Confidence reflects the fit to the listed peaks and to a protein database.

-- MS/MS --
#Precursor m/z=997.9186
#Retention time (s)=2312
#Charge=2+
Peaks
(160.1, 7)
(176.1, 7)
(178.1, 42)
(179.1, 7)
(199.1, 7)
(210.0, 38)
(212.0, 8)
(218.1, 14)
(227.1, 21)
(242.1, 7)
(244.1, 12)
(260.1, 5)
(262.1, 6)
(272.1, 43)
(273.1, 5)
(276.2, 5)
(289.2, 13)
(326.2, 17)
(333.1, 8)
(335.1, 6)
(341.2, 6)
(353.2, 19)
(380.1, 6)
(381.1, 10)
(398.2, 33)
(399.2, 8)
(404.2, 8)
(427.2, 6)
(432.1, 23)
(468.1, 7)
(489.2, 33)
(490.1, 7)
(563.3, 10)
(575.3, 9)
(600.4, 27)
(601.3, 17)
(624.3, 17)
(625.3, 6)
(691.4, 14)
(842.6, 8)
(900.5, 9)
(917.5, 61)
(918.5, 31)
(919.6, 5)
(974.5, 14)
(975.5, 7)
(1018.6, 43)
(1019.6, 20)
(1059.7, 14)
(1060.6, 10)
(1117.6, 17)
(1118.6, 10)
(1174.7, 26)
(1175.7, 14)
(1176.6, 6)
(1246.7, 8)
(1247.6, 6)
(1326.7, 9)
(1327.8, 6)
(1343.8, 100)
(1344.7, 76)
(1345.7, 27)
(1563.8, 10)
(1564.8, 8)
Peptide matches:
- [Carbamidomethyl]-VDC[Carbamidomethyl]GYPEVTPEQC[Carbamidomethyl]NNR, 85%
Formula: C80H123N25O31S2
Calculated monoisotopic mass: 1993.8258 Da
Explained intensity: 54%
Peaks accounted for:
- 1343.8: y11
- 1344.7: y11 iso1
- 917.5: y7
- 1018.6: y8
- 272.1: b2
- 489.2: b4
- 918.5: y7 iso1
- 432.1: b3
- 1019.6: y8 iso1
- 1117.6: y9
- 624.3: a5
- 691.4: y5
- 289.2: y2
- 244.1: a2
- 1563.8: y13
- 1118.6: y9 iso1
- 563.3: y4
- 1326.7: y11-NH3
- 900.5: y7-NH3
- 1246.7: y10
- 1564.8: y13 iso1
- 404.2: a3
- 490.1: b4 iso1
- 1327.8: y11-NH3 iso1
- 1247.6: y10 iso1

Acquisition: Proteins were cut into peptides with trypsin. Fragmentation: HCD. Expect fragment mass errors of up to 0.5 m/z.